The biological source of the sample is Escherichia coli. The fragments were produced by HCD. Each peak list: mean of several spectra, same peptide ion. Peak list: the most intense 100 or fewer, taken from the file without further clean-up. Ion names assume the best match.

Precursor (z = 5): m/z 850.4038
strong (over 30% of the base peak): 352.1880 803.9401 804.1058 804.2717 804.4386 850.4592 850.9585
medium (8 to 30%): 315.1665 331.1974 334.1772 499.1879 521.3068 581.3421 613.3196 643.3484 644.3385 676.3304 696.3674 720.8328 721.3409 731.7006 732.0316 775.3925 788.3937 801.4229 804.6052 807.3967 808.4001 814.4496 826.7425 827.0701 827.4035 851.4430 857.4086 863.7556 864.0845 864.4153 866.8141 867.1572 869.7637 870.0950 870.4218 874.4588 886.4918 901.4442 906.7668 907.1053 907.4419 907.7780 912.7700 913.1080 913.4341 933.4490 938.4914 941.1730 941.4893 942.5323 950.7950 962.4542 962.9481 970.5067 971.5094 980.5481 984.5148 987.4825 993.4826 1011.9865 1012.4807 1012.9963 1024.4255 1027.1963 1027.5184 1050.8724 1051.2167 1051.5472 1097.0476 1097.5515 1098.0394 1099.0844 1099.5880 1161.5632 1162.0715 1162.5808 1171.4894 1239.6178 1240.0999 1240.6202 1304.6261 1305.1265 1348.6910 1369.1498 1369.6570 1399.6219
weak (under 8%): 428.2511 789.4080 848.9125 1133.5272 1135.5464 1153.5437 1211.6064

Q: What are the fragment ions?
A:
- b(3), 315.17
- y(3), 331.20
- b(4), 428.25
- y(5), 581.34
- y(10)^2, 613.32
- y(6), 696.37
- y(19)^3, 731.70
- y(19)^3 13C, 732.03
- b(7), 807.40
- b(7) 13C, 808.40
- y(22)^3, 826.74
- y(22)^3 13C, 827.07
- y(22)^3 13C2, 827.40
- y(23)^3, 869.76
- y(23)^3 13C, 870.10
- y(23)^3 13C2, 870.42
- y(24)^3, 912.77
- y(24)^3 13C, 913.11
- y(24)^3 13C2, 913.43
- y(8), 938.49
- y(16)^2, 962.45
- y(16)^2 13C, 962.95
- y(26)^3, 993.48
- y(17)^2, 1011.99
- y(17)^2 13C, 1012.48
- y(17)^2 13C2, 1013.00
- b(9), 1024.43
- y(19)^2, 1097.05
- y(19)^2 13C, 1097.55
- y(19)^2 13C2, 1098.04
- y(20)^2, 1161.56
- y(20)^2 13C, 1162.07
- y(20)^2 13C2, 1162.58
- y(22)^2, 1239.62
- y(22)^2 13C, 1240.10
- y(22)^2 13C2, 1240.62
- b(12), 1399.62

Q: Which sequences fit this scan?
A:
  VTNLTDYGC(+57.02)FVEIEEGVEGLVHVSEMDWTNKN(+0.98)IHPSK [very likely, 95%]